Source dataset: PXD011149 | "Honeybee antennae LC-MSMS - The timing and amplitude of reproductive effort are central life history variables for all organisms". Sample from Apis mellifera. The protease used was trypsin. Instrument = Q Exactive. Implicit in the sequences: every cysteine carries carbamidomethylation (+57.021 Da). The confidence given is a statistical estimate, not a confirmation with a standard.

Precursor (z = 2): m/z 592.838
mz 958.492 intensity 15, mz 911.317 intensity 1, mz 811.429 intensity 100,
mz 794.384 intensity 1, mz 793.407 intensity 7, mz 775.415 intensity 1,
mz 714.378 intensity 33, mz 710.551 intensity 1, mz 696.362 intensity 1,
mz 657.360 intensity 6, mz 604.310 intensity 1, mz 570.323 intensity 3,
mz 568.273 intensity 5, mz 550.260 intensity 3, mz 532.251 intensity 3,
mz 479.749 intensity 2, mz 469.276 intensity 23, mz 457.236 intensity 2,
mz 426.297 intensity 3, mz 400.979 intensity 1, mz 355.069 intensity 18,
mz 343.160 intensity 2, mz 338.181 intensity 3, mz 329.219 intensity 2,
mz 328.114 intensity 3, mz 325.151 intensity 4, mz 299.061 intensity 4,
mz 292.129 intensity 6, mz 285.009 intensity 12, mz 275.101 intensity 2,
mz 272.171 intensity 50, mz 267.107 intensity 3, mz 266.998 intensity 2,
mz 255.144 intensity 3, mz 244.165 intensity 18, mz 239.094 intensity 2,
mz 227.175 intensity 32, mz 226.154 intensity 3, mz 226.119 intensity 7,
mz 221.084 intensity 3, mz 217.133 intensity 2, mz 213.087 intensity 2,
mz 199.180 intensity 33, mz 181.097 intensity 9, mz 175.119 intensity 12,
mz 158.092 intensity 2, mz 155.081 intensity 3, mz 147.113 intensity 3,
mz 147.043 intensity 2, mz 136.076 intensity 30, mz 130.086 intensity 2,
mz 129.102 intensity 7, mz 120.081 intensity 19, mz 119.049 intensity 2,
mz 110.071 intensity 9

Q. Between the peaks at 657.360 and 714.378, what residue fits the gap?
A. It works out to 57.018, which fits glycine (G) (residue mass 57.021).

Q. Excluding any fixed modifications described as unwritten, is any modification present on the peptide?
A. No modification to report.

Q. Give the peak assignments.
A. immonium F 120.081, y1-H2O 129.102, y1-NH3 130.086, y1 147.113, int. PG 155.081, a2 199.180, int. PQ 226.119, y2-H2O 226.154, b2 227.175, y2 244.165, int. PGST 343.160, y4 469.276, y9²⁺ 479.749, int. PGSTPQ 568.273, y5 570.323, y6 657.360, y7-H2O 696.362, y7 714.378, y8 811.429, y9 958.492

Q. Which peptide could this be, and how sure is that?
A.
1. ILFPGSTPQPK, high, 99%